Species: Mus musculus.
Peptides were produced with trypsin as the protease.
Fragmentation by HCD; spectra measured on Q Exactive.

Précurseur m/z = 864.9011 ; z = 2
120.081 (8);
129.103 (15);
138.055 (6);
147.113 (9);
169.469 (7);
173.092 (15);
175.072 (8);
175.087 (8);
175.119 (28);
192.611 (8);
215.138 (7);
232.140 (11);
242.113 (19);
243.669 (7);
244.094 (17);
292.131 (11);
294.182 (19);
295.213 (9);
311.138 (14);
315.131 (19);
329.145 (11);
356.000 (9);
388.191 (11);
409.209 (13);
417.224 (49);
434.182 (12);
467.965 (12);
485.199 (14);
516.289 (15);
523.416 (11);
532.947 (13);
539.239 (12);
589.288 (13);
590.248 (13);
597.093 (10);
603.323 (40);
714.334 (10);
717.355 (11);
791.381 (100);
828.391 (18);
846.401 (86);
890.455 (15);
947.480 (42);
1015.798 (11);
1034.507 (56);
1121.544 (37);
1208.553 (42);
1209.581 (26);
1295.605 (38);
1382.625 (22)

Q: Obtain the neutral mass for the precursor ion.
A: Subtract 1.00728 from the m/z and multiply the result by 2: 1727.788 Da.

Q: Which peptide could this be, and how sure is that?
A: ATSSSSSSSGVGMSVGQGR, 99%

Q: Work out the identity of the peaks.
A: 175.119 -> y1 | 232.140 -> y2 | 417.224 -> y4 | 516.289 -> y5 | 603.323 -> y6 | 791.381 -> y8 | 890.455 -> y9 | 947.480 -> y10 | 1034.507 -> y11 | 1121.544 -> y12 | 1208.553 -> y13 | 1295.605 -> y14 | 1382.625 -> y15 | 173.092 -> b2 | 434.182 -> b5 | 242.113 -> b3-H2O | 329.145 -> b4-H2O | 590.248 -> b7-H2O | 175.072 -> int SS